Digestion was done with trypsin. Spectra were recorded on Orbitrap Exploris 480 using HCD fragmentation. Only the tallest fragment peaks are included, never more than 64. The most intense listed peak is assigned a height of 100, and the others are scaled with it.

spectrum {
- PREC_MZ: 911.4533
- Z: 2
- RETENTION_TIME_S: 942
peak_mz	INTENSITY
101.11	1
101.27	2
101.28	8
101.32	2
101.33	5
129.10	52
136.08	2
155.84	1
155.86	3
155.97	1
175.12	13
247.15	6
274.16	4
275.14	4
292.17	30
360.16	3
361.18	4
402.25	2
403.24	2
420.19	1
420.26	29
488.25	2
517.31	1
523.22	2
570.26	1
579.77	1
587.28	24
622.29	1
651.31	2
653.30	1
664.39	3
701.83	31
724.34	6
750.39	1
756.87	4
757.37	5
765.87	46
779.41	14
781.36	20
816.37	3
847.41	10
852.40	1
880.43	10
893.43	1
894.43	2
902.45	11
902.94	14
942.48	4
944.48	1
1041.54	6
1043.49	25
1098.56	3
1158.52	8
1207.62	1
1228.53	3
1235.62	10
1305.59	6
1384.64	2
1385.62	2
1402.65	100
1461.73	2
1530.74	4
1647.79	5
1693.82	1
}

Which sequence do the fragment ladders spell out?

The precursor, m/z 911.4533 with charge state 2+, has neutral mass 1820.892 Da.

y fragments, read from the C-terminus, starting with one water and one proton (19.018):
y1 175.12: +156.10 = R
y? 361.18: +186.06 = a mass that would fit W, or A + D, or E + G
y? 587.28: +226.10 = a mass that would fit E + P
y? 724.34: +137.06 = H
y? 781.36: +57.02 = G
y? 880.43: +99.07 = V
y? 1043.49: +163.06 = Y
y? 1158.52: +115.03 = D
y? 1305.59: +147.07 = F
y? 1402.65: +97.06 = P
y? 1530.74: +128.09 = K
From: last y ion; to: whole peptide (MH+); difference: 291.16 = a mass that would fit K + Y

b ladder (N-terminus first), start = proton (1.007):
b2 292.17: +291.16 = a mass that would fit K + Y
b3 420.26: +128.09 = K
b4 517.31: +97.05 = P
b5 664.39: +147.08 = F
b6 779.41: +115.02 = D
b7 942.48: +163.07 = Y
b8 1041.54: +99.06 = V
b9 1098.56: +57.02 = G
b10 1235.62: +137.06 = H
b12 1461.73: +226.11 = a mass that would fit E + P
b? 1647.79: +186.06 = a mass that would fit W, or A + D, or E + G
Remaining mass between the last b ion and MH+ - H2O: 156.10 = R

Reading, N- to C-terminus: [291.16 Da]KPFDYVGH[226.11 Da][186.06 Da]R (unresolved stretches are given as masses).

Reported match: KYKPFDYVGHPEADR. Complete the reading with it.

291.16 = KY (calculated 291.158)
226.11 = PE (calculated 226.095)
186.06 = AD (calculated 186.064)
Calculated mass 1820.885 Da; observed 1820.892 Da.

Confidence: 0.99
Assignments: {"y1 +R": 175.12, "y3 +AD": 361.18, "y5 +PE": 587.28, "y6 +H": 724.34, "y7 +G": 781.36, "y8 +V": 880.43, "y9 +Y": 1043.49, "y10 +D": 1158.52, "y10^2": 579.77, "y11 +F": 1305.59, "y11^2": 653.30, "y12 +P": 1402.65, "y12^2": 701.83, "y13 +K": 1530.74, "y13^2": 765.87, "y14^2 +Y": 847.41, "b2 +KY": 292.17, "b3 +K": 420.26, "b4 +P": 517.31, "b5 +F": 664.39, "b6 +D": 779.41, "b7 +Y": 942.48, "b8 +V": 1041.54, "b9 +G": 1098.56, "b10 +H": 1235.62, "b12 +PE": 1461.73, "b14 +AD": 1647.79, "y5-NH3": 570.26, "y12-H2O": 1384.64, "y12-NH3": 1385.62, "y13-H2O^2": 756.87, "y13-NH3^2": 757.37, "b2-H2O": 274.16, "b2-NH3": 275.14, "b3-H2O": 402.25, "b3-NH3": 403.24, "a1": 101.11, "prec-H2O^2": 902.45, "prec-NH3^2": 902.94, "PFD internal": 360.16, "KPFD internal": 488.25, "PFDY internal": 523.22, "PFDYV internal": 622.29, "imm(Y)": 136.08}